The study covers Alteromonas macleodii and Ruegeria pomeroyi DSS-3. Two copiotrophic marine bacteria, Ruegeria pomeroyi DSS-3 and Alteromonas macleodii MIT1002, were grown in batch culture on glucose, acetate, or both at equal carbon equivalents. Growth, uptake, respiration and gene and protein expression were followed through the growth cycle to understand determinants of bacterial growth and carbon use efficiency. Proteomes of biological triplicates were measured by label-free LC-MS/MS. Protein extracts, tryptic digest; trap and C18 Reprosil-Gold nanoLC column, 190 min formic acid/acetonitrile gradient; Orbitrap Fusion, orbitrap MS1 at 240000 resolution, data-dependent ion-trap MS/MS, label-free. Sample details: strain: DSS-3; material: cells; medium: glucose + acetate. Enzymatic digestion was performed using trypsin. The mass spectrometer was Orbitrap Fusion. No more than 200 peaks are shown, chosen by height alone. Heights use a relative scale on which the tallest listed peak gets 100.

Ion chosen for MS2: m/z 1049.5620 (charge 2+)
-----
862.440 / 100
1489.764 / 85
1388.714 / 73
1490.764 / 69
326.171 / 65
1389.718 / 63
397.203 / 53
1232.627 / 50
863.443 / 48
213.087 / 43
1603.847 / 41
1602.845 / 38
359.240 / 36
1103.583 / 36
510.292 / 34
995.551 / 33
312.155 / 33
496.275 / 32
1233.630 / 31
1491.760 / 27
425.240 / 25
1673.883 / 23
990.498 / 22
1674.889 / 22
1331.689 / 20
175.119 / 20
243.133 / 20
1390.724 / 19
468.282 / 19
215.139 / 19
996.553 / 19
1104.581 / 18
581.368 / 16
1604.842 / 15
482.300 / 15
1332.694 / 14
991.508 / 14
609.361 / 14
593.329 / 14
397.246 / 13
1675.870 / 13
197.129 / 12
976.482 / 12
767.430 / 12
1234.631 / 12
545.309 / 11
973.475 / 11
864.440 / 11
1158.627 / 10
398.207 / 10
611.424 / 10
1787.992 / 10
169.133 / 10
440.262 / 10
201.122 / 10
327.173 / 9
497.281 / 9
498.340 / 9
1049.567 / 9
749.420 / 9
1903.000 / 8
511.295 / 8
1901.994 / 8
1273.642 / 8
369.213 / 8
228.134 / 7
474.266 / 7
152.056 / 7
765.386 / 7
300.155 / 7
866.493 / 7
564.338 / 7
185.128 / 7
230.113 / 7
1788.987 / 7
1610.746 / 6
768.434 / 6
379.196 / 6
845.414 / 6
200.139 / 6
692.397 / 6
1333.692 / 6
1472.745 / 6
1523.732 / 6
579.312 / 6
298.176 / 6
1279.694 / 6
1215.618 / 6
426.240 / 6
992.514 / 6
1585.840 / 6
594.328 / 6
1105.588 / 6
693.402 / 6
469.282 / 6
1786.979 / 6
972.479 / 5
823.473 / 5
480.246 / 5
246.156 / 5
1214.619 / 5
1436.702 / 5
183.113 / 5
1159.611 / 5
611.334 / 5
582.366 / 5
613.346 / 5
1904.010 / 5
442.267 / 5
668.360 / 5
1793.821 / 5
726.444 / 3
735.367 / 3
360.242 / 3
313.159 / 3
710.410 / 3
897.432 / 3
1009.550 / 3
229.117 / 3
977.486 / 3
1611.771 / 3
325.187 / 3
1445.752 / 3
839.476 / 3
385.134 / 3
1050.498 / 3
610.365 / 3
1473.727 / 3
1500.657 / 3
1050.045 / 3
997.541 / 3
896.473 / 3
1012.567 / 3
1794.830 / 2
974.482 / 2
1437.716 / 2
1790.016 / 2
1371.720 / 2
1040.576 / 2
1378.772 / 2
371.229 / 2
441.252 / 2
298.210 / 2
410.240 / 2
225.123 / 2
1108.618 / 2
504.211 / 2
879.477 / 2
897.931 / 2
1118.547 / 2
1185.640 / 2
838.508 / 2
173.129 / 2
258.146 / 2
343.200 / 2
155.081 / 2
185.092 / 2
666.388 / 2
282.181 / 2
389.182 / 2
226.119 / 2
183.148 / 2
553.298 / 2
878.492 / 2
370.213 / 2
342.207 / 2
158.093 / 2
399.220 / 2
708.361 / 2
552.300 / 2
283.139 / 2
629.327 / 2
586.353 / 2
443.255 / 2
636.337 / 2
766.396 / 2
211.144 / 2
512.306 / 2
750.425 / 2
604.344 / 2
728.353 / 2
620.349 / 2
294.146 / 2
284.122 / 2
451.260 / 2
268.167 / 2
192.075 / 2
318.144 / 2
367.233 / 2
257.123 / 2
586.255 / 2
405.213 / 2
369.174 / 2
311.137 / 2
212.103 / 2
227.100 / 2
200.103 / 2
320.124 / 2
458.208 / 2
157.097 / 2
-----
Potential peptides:
#1 VPDLALTGVELQPGYADLAR (confidence 99%)
Modifications: none | Monoisotopic mass: 2097.1106 Da | Precursor error: -0.6 ppm | Bond coverage: 18 of 19 | Measured neutral mass: 2097.109 Da | Order not shown by the fragments: V1-P2
Peak annotations: {"155.081": "internal-PG", "157.097": "internal-GV", "158.093": "y1-NH3", "169.133": "a2", "175.119": "y1", "185.092": "internal-PD-CO", "185.128": "internal-LA", "197.129": "b2", "201.122": "internal-DL-CO", "213.087": "internal-PD", "215.139": "internal-LT", "225.123": "internal-EL-H2O", "226.119": "internal-QP", "229.117": "internal-DL", "243.133": "internal-EL", "246.156": "y2", "258.146": "internal-TGV", "283.139": "internal-QPG", "294.146": "b3-H2O", "298.210": "internal-LAL", "300.155": "internal-DLA", "312.155": "b3", "313.159": "b3 isotope", "318.144": "internal-PGY", "326.171": "internal-PDL", "327.173": "internal-PDL isotope", "359.240": "y3", "360.242": "y3 isotope", "371.229": "internal-LTGV", "389.182": "internal-PGYA", "397.246": "a4", "399.220": "internal-GVEL", "425.240": "b4", "426.240": "b4 isotope", "468.282": "a5", "469.282": "a5 isotope", "474.266": "y4", "496.275": "b5", "497.281": "b5 isotope", "504.211": "internal-PGYAD", "510.292": "internal-PDLAL", "511.295": "internal-PDLAL isotope", "545.309": "y5", "552.300": "y10 2+", "581.368": "a6", "582.366": "a6 isotope", "609.361": "b6", "610.365": "b6 isotope", "692.397": "b7-H2O", "693.402": "b7-H2O isotope", "708.361": "y6", "710.410": "b7", "749.420": "b8-H2O", "750.425": "b8-H2O isotope", "765.386": "y7", "766.396": "y7 isotope", "767.430": "b8", "768.434": "b8 isotope", "838.508": "a9", "845.414": "y8-NH3", "862.440": "y8", "863.443": "y8 isotope", "864.440": "y8 2nd isotope", "866.493": "b9", "973.475": "y9-NH3", "974.482": "y9-NH3 isotope", "990.498": "y9", "991.508": "y9 isotope", "992.514": "y9 2nd isotope", "1049.567": "prec 2+", "1103.583": "y10", "1104.581": "y10 isotope", "1105.588": "y10 2nd isotope", "1108.618": "b11", "1214.619": "y11-H2O", "1215.618": "y11-H2O isotope", "1232.627": "y11", "1233.630": "y11 isotope", "1234.631": "y11 2nd isotope", "1331.689": "y12", "1332.694": "y12 isotope", "1333.692": "y12 2nd isotope", "1388.714": "y13", "1389.718": "y13 isotope", "1390.724": "y13 2nd isotope", "1472.745": "y14-NH3", "1489.764": "y14", "1490.764": "y14 isotope", "1491.760": "y14 2nd isotope", "1602.845": "y15", "1603.847": "y15 isotope", "1604.842": "y15 2nd isotope", "1673.883": "y16", "1674.889": "y16 isotope", "1786.979": "y17", "1787.992": "y17 isotope", "1788.987": "y17 2nd isotope", "1901.994": "y18", "1903.000": "y18 isotope", "1904.010": "y18 2nd isotope"}